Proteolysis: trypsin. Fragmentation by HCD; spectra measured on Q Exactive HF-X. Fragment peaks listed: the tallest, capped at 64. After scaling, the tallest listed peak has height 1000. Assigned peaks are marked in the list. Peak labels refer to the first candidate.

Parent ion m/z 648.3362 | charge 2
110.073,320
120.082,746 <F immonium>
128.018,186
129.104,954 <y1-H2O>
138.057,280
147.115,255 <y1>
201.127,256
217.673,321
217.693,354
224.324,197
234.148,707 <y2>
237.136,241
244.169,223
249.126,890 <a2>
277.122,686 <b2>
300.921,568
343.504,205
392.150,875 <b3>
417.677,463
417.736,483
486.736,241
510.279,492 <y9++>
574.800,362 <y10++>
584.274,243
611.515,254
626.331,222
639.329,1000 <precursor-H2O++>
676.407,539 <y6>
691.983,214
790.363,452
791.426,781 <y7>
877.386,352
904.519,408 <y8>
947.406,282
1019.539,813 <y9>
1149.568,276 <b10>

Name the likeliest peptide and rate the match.
FEDIDGKKESK (0.99)

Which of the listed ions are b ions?
b2, b3 and b10.

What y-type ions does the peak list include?
y1, y2, y6, y7, y8, y9 and y10.

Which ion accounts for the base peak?
The signal at m/z 639.329 corresponds to precursor-H2O++, namely the whole peptide after loss of water.